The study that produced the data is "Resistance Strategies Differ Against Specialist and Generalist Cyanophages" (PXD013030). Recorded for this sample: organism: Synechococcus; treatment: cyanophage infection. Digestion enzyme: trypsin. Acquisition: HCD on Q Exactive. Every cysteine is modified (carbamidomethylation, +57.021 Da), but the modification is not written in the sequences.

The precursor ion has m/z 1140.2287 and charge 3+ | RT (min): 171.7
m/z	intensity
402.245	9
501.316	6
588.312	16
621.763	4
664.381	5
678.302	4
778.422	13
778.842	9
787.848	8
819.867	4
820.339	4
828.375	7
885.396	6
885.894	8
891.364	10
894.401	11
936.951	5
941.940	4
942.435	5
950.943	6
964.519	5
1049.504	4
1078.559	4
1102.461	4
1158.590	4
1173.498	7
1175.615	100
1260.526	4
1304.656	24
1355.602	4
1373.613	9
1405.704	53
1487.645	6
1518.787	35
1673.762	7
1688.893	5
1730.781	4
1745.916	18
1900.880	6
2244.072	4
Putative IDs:
1. AAEYM[+15.9949]THAPNASINSVGGIITEPNSVNYVNLR (prob. 0.99)
Mods: oxidation on M5
Error: +0.6 ppm
Share of listed intensity explained: 97%
Bond coverage: 20 of 31
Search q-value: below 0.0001
Residues the ladder does not order: A1-A8, P9-N10, S25-V26, N30-R32
Ion assignments: 402.25 is y3+ +NLR | 501.32 is y4+ +V | 664.38 is y5+ +Y | 778.42 is y6+ +N | 964.52 is y8+ +SV | 1078.56 is y9+ +N | 1175.62 is y10+ +P | 588.31 is y10++ | 1304.66 is y11+ +E | 1405.70 is y12+ +T | 1518.79 is y13+ +I | 1688.89 is y15+ +GI | 1745.92 is y16+ +G | 891.36 is b8+ | 1102.46 is b10+ +PN | 1173.50 is b11+ +A | 1260.53 is b12+ +S | 1373.61 is b13+ +I | 1487.65 is b14+ +N | 787.85 is b15++ +S | 1673.76 is b16+ +V | 1730.78 is b17+ +G | 894.40 is b18++ +G | 1900.88 is b19+ +I | 950.94 is b19++ | 2244.07 is b22+ +ITE | 1158.59 is y10-NH3+ | 621.76 is b12-H2O++ | 1355.60 is b13-H2O+ | 678.30 is b13-H2O++ | 778.84 is b15-H2O++ | 828.38 is b16-H2O++ | 885.40 is b18-H2O++ | 885.89 is b18-NH3++ | 941.94 is b19-H2O++ | 942.44 is b19-NH3++ | 1049.50 is b21-NH3++